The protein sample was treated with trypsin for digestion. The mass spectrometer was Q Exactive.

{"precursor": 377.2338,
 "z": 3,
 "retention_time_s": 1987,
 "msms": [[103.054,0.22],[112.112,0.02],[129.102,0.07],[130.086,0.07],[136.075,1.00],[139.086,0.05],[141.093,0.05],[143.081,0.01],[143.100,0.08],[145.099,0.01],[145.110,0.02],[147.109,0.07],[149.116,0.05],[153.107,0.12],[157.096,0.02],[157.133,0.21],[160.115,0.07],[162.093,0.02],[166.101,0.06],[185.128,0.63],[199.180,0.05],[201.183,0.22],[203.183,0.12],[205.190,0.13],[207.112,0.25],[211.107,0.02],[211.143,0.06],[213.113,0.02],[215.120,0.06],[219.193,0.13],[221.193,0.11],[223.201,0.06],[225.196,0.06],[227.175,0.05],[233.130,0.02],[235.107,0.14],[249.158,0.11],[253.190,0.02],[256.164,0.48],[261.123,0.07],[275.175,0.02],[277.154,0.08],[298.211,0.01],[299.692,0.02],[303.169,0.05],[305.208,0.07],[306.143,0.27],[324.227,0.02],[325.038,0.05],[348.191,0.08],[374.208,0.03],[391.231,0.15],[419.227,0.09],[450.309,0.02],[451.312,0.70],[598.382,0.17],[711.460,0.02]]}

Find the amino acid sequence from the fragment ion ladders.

For precursor m/z 377.2338 and charge 3+: neutral mass 1128.680 Da.

Reading from the C-terminal end, the y series starts at water plus a proton (19.018):
y1 451.312: +432.294 = K(+304.21)
y2 598.382: +147.070 = F
y3 711.460: +113.078 = L/I
Going from the last y ion to the whole peptide (MH+): 418.23 = a gap (residues unknown)

b-ion series, N-terminus onward, starting at 1.007 (a proton):
b2 185.128: +184.121 = perhaps A + L/I (order unknown)
b3 256.164: +71.036 = A
b4 419.227: +163.063 = Y
Gap from the last b ion to MH+ - H2O: 692.45 = a gap (residues unknown)

These singly charged ions give only part of the sequence: <184.121>AYLFK[iTRAQ8plex]. L = Leu or Ile.

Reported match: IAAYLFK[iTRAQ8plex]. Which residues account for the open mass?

184.121 Da is IA, whose residues add up to 184.121.
Calculated mass 1128.685 Da; observed 1128.680 Da.

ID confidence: 95%
Annotated peaks:
immonium Y: 136.075
int. AA: 143.081
a2: 157.133
b2: 185.128
int. AY-28: 207.112
int. AY: 235.107
int. YL-28: 249.158
b3: 256.164
int. YL: 277.154
y2^2: 299.692
cleaved tag: 305.208
int. AAY: 306.143
int. AYL: 348.191
a4: 391.231
b4: 419.227
y1: 451.312
y2: 598.382
y3: 711.460